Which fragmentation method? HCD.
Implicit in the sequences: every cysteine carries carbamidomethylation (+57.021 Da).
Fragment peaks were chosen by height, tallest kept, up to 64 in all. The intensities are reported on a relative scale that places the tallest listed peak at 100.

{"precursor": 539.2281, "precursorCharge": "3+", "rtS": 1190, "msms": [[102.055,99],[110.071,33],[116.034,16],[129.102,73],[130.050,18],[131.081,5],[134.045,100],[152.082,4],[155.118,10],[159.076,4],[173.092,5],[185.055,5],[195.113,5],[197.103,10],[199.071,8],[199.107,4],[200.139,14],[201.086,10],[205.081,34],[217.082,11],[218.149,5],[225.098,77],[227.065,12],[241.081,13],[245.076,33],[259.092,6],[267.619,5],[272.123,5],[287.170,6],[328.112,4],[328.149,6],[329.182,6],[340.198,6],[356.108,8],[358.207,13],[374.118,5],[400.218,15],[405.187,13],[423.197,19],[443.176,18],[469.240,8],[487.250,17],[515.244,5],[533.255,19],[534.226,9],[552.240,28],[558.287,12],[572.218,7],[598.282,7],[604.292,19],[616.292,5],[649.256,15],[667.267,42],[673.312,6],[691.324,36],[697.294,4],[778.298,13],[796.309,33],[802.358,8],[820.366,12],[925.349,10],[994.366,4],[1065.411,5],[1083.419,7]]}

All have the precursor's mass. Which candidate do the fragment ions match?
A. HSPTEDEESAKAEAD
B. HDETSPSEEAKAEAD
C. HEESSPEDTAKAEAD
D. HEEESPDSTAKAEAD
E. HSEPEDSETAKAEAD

Answer: A
The number of matched b and y ions is 13 for A, 6 for B, 8 for C, 5 for D and 6 for E.

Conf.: 0.99
Identified fragments: E immonium 102.06; H immonium 110.07; y1-H2O 116.03; SA-CO internal 131.08; y1 134.05; SA internal 159.08; AE-CO internal 173.09; a2 197.10; ES-H2O internal 199.07; PT internal 199.11; AK internal 200.14; AE internal 201.09; y2 205.08; ES internal 217.08; b2 225.10; ED-H2O internal 227.07; EE-H2O internal 241.08; ED internal 245.08; EE internal 259.09; b5-H2O^2 267.62; AEA internal 272.12; SAK internal 287.17; PTE internal 328.15; KAE internal 329.18; EDE-H2O internal 356.11; SAKA internal 358.21; EDE internal 374.12; AKAE internal 400.22; b4-H2O 405.19; b4 423.20; PTED internal 443.18; y5-H2O 515.24; y5 533.26; b5-H2O 534.23; b5 552.24; PTEDE internal 572.22; y6 604.29; b6-H2O 649.26; b6 667.27; y7-H2O 673.31; y7 691.32; b13-H2O^2 697.29; b7-H2O 778.30; b7 796.31; y8-H2O 802.36; y8 820.37; b8 925.35; b9-H2O 994.37; b10-H2O 1065.41; b10 1083.42